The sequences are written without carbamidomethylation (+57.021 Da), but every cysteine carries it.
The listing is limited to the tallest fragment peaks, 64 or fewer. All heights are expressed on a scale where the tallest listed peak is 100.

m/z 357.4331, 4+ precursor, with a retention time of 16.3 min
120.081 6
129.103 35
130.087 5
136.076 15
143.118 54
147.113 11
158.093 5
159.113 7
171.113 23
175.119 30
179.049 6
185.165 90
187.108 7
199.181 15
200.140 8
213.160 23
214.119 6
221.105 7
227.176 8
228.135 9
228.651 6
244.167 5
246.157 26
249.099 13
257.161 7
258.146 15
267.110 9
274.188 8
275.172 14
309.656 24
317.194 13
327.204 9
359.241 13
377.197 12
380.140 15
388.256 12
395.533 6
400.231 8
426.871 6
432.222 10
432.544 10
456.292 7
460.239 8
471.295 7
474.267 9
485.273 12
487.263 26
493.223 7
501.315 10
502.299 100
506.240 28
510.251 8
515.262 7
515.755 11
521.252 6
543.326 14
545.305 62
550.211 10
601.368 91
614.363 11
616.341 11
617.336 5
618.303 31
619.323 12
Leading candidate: IEHQGDKLEMAR - 90%
Mods: none; Formula: C59H99N19O20S; Theoretical neutral mass: 1425.7034 Da; Mass error: -0.1 ppm; Explained intensity: 13%; Protein match: Outer dense fiber protein 2 (ODF2, Q5BJF6); Taxon: Homo sapiens; Observed mass: 1425.703 Da
Ions assigned:
y1 +R 175.119
y2 +A 246.157
y3 +M 377.197
y4 +E 506.240
y5 +L 619.323
y8^2 +GDK 460.239
y10^3 +HQ 395.533
y1-NH3 158.093
y9-H2O^2 515.262
y9-NH3^2 515.755

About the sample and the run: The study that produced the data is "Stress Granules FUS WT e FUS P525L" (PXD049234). Source species: Homo sapiens. Sample details: material: stress granule immunoprecipitate; genotype: FUS P525L; treatment: anti-GFP pull-down (GFP-G3BP1); stress: sodium arsenite 0.5 mM. Digest: trypsin. Peptides were fragmented with HCD and the spectra were recorded on Orbitrap Exploris 480.